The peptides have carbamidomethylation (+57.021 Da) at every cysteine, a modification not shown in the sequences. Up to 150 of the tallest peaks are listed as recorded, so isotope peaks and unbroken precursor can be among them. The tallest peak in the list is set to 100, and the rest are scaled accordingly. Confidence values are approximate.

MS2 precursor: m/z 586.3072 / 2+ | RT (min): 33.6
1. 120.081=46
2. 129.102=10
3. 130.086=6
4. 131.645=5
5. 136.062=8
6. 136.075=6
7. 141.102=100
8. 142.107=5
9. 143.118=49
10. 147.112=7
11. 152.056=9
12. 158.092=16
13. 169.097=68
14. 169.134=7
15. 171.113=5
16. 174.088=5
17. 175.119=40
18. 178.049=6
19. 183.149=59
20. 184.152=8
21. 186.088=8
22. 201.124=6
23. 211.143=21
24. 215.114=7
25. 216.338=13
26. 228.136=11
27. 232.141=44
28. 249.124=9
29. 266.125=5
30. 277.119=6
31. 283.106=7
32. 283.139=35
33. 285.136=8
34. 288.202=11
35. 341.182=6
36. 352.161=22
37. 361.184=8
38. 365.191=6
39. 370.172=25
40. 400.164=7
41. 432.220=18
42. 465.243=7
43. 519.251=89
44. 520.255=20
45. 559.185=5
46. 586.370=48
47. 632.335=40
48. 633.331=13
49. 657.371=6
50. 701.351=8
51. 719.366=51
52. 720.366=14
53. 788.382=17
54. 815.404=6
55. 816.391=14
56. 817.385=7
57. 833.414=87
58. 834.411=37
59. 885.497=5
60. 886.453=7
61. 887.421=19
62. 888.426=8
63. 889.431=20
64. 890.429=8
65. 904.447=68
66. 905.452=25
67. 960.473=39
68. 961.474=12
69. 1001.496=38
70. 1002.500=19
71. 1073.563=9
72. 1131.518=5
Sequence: GIPANSISAEGR [0.99]
Mods: none
Formula: C48H82N16O18
Monoisotopic mass: 1170.5993 Da
Precursor mass error: +0.5 ppm
Share of listed intensity explained: 71%
Bond coverage: 10 of 11
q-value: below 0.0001
Residues whose order the peaks leave open: G1-I2
Ions assigned: y1 (175.119), y2 (232.141), y3 (361.184), y4 (432.220), y5 (519.251), y6 (632.335), y7 (719.366), y8 (833.414), y9 (904.447), y10 (1001.496), b2 (171.113), y1-NH3 (158.092), y2-NH3 (215.114), y7-H2O (701.351), y8-H2O (815.404), y8-NH3 (816.391), y9-NH3 (887.421), a2 (143.118), internal-PA-CO (141.102), internal-PA (169.097), internal-IP-CO (183.149), internal-AN (186.088), internal-SI (201.124), internal-IP (211.143), internal-PAN (283.139), internal-PANS (370.172), internal-PA-CO isotope (142.107), internal-IP-CO isotope (184.152), y5 isotope (520.255), y7 isotope (720.366), y8 isotope (834.411), y9-NH3 isotope (888.426), y9 isotope (905.452), y10 isotope (1002.500)

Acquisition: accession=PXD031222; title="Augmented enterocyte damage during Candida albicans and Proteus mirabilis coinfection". The study covers Candida albicans and Proteus mirabilis HI4320. Pellets were bead-beaten in SDS lysis buffer; supernatants were concentrated on C4 SPE. Proteins were reduced, alkylated, acetone-precipitated and digested with trypsin/LysC. Nano-LC on a 50 cm C18 column, positive ESI, Q Exactive HF data-dependent Top15 HCD, label-free. Sample details: strain: HI4320; medium: KBM cell culture medium; treatment: none (unconditioned medium); time: 5 h. The digesting enzyme was trypsin. Mass spectrometer used: Q Exactive HF.